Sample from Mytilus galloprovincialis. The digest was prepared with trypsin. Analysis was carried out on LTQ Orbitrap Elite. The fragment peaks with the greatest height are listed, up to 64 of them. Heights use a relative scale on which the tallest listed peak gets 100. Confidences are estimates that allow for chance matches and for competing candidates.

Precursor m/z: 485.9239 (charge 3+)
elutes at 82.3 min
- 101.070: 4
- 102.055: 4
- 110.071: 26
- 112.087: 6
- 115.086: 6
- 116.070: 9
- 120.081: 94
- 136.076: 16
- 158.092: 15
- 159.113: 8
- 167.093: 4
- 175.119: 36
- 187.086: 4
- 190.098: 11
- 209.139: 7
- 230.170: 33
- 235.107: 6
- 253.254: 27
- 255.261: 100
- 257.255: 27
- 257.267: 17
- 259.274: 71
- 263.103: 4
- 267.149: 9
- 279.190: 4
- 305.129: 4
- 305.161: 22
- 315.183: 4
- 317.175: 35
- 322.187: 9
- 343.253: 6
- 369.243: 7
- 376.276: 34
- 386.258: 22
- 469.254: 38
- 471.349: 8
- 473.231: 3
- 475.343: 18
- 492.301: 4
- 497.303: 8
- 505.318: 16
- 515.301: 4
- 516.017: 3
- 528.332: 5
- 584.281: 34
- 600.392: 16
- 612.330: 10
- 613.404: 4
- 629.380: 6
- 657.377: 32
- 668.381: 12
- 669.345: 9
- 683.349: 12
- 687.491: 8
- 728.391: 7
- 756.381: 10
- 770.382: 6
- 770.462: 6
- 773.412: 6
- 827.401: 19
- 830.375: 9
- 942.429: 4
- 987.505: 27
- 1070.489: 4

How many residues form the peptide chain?
It contains 10 residues.

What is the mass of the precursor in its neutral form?
A neutral mass of 1454.750 Da follows from (m/z − 1.00728) × 3.

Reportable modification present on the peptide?
Yes. What should be reported: a TMT 6/10/11-plex tag on the N-terminus.

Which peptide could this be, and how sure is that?
- (+229.16)-RQDGSVDFFR, 99%

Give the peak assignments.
{"immonium Q": 101.07, "immonium R-NH3": 112.09, "immonium F": 120.08, "y1-NH3": 158.09, "y1": 175.12, "whole tag": 230.17, "y2-NH3": 305.16, "b3²⁺": 315.18, "y2": 322.19, "y3": 469.25, "b2-NH3": 497.30, "y4": 584.28, "b3-NH3": 612.33, "b4-NH3": 669.35, "y5": 683.35, "b5-NH3": 756.38, "y6": 770.38, "b5": 773.41, "y7": 827.40, "y8": 942.43, "b7": 987.51, "y9": 1070.49}

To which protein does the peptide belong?
Fibrinogen C-terminal domain-containing protein (MGAL_10B060566, A0A8B6EV37), residues 74 to 83; number of other genes with the same peptide: 1.

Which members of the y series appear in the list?
y1, y2, y3, y4, y5, y6, y7, y8 and y9.